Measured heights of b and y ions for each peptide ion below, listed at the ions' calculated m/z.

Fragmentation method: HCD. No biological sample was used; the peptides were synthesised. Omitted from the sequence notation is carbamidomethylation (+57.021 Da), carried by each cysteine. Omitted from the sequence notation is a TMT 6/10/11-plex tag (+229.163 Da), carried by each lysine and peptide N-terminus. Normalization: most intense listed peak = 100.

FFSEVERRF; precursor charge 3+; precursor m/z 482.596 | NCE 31
(166.086, 4) = y1;(239.648, 55) = y3²⁺;
(322.187, 6) = y2;(353.703, 72) = y5²⁺;
(377.239, 25) = b1;(461.741, 7) = y7²⁺;
(524.307, 44) = b2;(535.275, 19) = y8²⁺;
(562.801, 12) = b7²⁺;(611.339, 49) = b3;
(740.382, 100) = b4;(839.450, 14) = b5;
(968.493, 29) = b6

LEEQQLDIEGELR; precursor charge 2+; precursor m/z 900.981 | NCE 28
(175.119, 31) = y1;(288.203, 63) = y2;
(343.254, 37) = b1;(472.297, 34) = b2;
(474.267, 49) = y4;(601.339, 29) = b3;
(603.310, 9) = y5;(716.394, 100) = y6;
(729.398, 14) = b4;(831.421, 11) = y7;
(857.457, 17) = b5;(944.505, 11) = y8;
(970.541, 17) = b6;(1072.563, 9) = y9;
(1085.568, 89) = b7;(1198.652, 17) = b8;
(1200.622, 14) = y10;(1327.694, 31) = b9;
(1329.664, 17) = y11;(1384.716, 6) = b10;
(1458.707, 20) = y12;(1513.758, 20) = b11;
(1626.842, 6) = b12

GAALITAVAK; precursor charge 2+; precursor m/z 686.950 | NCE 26
(287.192, 11) = b1;(358.229, 27) = b2;
(376.276, 50) = y1;(429.266, 40) = b3;
(447.313, 55) = y2;(542.350, 78) = b4;
(546.381, 40) = y3;(617.418, 44) = y4;
(655.434, 89) = b5;(718.466, 100) = y5;
(756.482, 42) = b6;(827.519, 37) = b7;
(831.550, 60) = y6;(926.587, 46) = b8;
(944.634, 30) = y7;(997.624, 35) = b9;
(1015.671, 26) = y8;(1086.708, 6) = y9

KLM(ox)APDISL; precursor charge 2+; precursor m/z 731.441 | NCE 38
(132.102, 4) = y1;(219.134, 16) = y2;
(459.796, 14) = b4²⁺;(544.298, 6) = y5;
(565.836, 100) = b6²⁺;(587.428, 12) = b1;
(622.378, 10) = b7²⁺;(665.894, 6) = b8²⁺;
(847.548, 4) = b3;(918.585, 2) = b4;
(1130.664, 2) = b6;(1243.748, 4) = b7

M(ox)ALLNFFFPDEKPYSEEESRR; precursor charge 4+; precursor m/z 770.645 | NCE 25
(175.119, 6) = y1;(209.630, 3) = y3²⁺;
(338.672, 3) = y5²⁺;(503.933, 6) = y10³⁺;
(546.948, 25) = y11³⁺;(561.327, 9) = b3;
(617.641, 34) = y13³⁺;(666.664, 16) = y14³⁺;
(674.411, 6) = b4;(715.687, 9) = y15³⁺;
(755.397, 41) = y10²⁺;(788.454, 28) = b5;
(802.724, 6) = y17³⁺;(819.918, 9) = y11²⁺;
(877.431, 6) = y12²⁺;(925.958, 100) = y13²⁺;
(935.522, 25) = b6;(969.154, 3) = b20³⁺;
(999.492, 41) = y14²⁺;(1073.026, 19) = y15²⁺;
(1082.591, 16) = b7;(1146.560, 6) = y16²⁺;
(1203.582, 6) = y17²⁺;(1229.659, 9) = b8;
(1441.739, 3) = b10

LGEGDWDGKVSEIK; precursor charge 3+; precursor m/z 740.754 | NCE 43
(343.254, 59) = b1;(376.276, 100) = y1;
(400.276, 28) = b2;(489.360, 48) = y2;
(529.318, 37) = b3;(581.384, 3) = y6²⁺;
(586.340, 10) = b4;(609.895, 48) = y7²⁺;
(618.402, 16) = y3;(667.408, 4) = y8²⁺;
(701.367, 78) = b5;(705.434, 44) = y4;
(708.880, 11) = b9²⁺;(758.414, 4) = b10²⁺;
(760.448, 10) = y9²⁺;(801.930, 4) = b11²⁺;
(804.503, 21) = y5;(846.472, 5) = y11²⁺;
(866.451, 7) = b12²⁺;(887.446, 7) = b6;
(922.993, 2) = b13²⁺;(939.504, 3) = y13²⁺;
(1002.473, 36) = b7;(1059.495, 7) = b8

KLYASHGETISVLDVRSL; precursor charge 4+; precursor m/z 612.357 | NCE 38
(110.071, 71) = H immonium;(132.102, 10) = y1;
(219.134, 2) = y2;(294.218, 6) = b1²⁺;
(350.760, 3) = b2²⁺;(375.235, 5) = y3;
(386.906, 23) = b6³⁺;(405.913, 33) = b7³⁺;
(432.291, 10) = b3²⁺;(448.927, 55) = b8³⁺;
(467.810, 20) = b4²⁺;(474.303, 100) = y4;
(482.610, 35) = b9³⁺;(511.326, 65) = b5²⁺;
(520.305, 4) = b10³⁺;(549.315, 3) = b11³⁺;
(579.855, 27) = b6²⁺;(582.972, 3) = y16³⁺;
(587.428, 3) = b1;(589.330, 30) = y5;
(608.366, 19) = b7²⁺;(672.887, 34) = b8²⁺;
(702.414, 33) = y6;(723.411, 18) = b9²⁺;
(801.483, 17) = y7;(888.515, 46) = y8;
(934.613, 3) = b4;(1001.599, 6) = y9;
(1021.645, 3) = b5;(1102.647, 4) = y10

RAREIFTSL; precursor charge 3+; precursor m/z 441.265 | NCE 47
(132.102, 100) = y1;(193.639, 11) = b1²⁺;
(219.134, 36) = y2;(307.208, 100) = b3²⁺;
(371.730, 89) = b4²⁺;(386.271, 13) = b1;
(428.272, 26) = b5²⁺;(457.308, 15) = b2;
(501.806, 8) = b6²⁺;(613.410, 4) = b3;
(742.452, 2) = b4

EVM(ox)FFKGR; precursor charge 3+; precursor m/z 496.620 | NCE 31
(175.119, 67) = y1;(232.140, 12) = y2;
(295.203, 19) = y3²⁺;(359.213, 74) = b1;
(368.737, 27) = y4²⁺;(442.271, 53) = y5²⁺;
(458.281, 100) = b2;(515.789, 9) = y6²⁺;
(565.323, 51) = y7²⁺;(589.398, 8) = y3;
(605.317, 80) = b3;(628.859, 88) = b6²⁺;
(657.370, 71) = b7²⁺;(736.467, 7) = y4;
(752.385, 50) = b4;(883.535, 6) = y5

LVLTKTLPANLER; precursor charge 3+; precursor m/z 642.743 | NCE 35
(175.119, 83) = y1;(304.162, 4) = y2;
(343.254, 44) = b1;(417.246, 4) = y3;
(442.323, 29) = b2;(507.360, 21) = b5²⁺;
(555.407, 17) = b3;(557.884, 44) = b6²⁺;
(602.326, 2) = y5;(614.426, 100) = b7²⁺;
(635.888, 10) = y9²⁺;(656.454, 6) = b4;
(686.411, 21) = y10²⁺;(698.471, 23) = b9²⁺;
(699.378, 71) = y6;(742.954, 31) = y11²⁺;
(755.492, 60) = b10²⁺;(792.488, 60) = y12²⁺;
(812.034, 12) = b11²⁺;(812.462, 10) = y7;
(876.555, 44) = b12²⁺;(913.510, 23) = y8;
(1227.844, 4) = b7;(1270.768, 4) = y9;
(1371.816, 4) = y10

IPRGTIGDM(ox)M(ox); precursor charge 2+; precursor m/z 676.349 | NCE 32
(166.053, 4) = y1;(313.089, 3) = y2;
(343.254, 20) = b1;(434.284, 2) = b6²⁺;
(462.795, 2) = b7²⁺;(485.137, 1) = y4;
(520.309, 100) = b8²⁺;(593.826, 7) = b9²⁺;
(596.408, 1) = b3;(867.561, 1) = b6;
(924.583, 2) = b7;(1009.444, 7) = y9;
(1039.610, 6) = b8

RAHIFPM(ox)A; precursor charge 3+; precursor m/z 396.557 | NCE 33
(297.687, 11) = b3²⁺;(334.143, 1) = y3;
(354.229, 32) = b4²⁺;(427.764, 100) = b5²⁺;
(476.290, 6) = b6²⁺;(549.808, 1) = b7²⁺;
(594.367, 3) = b3;(707.451, 2) = b4;
(854.520, 1) = b5

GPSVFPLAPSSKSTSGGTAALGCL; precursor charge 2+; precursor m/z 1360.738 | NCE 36
(287.192, 25) = b1;(292.133, 7) = y2;
(349.154, 4) = y3;(384.244, 4) = b2;
(471.276, 35) = b3;(570.345, 94) = b4;
(717.413, 100) = b5;(813.985, 13) = b12²⁺;
(814.466, 13) = b6;(857.501, 10) = b13²⁺;
(908.024, 6) = b14²⁺;(927.550, 41) = b7;
(951.540, 12) = b15²⁺;(980.051, 5) = b16²⁺;
(998.587, 54) = b8;(1008.562, 8) = b17²⁺;
(1059.086, 17) = b18²⁺;(1094.604, 29) = b19²⁺;
(1130.123, 35) = b20²⁺;(1186.665, 17) = b21²⁺;
(1215.176, 6) = b22²⁺;(1217.646, 3) = y23²⁺;
(1295.191, 6) = b23²⁺;(1451.773, 4) = y13;
(1722.889, 13) = y16